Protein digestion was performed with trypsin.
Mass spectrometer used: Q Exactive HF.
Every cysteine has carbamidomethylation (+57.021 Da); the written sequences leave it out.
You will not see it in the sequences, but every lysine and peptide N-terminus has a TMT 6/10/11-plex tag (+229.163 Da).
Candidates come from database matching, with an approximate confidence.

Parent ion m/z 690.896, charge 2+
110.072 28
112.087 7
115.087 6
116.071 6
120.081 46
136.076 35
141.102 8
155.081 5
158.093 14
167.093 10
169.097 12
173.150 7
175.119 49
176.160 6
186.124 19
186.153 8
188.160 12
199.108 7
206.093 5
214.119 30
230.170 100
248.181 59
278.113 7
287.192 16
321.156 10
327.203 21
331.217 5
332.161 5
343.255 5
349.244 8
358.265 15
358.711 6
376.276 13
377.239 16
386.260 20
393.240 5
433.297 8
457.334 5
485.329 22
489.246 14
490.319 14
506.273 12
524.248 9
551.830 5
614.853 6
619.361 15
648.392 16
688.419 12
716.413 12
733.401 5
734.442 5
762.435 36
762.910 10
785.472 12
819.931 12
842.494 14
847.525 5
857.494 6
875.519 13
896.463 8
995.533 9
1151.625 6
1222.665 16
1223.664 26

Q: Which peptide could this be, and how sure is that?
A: GVVYNLPAYR
Confidence: high
Could also be: none close

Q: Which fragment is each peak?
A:
mz,ion
112.087,immonium R-NH3
136.076,immonium Y
158.093,y_1-NH3
175.119,y_1
230.170,whole tag
287.192,b_1
321.156,y_2-NH3
332.161,internal PAY
358.265,a_2
386.260,b_2
457.334,a_3
485.329,b_3
489.246,y_4-NH3
506.273,y_4
619.361,y_5
648.392,b_4
733.401,y_6
734.442,a_5
762.435,b_5
847.525,a_6
875.519,b_6
896.463,y_7
995.533,y_8

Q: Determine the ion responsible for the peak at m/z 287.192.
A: The annotation at m/z 287.192 is b_1, which stands for the first residue (G), charge 1+.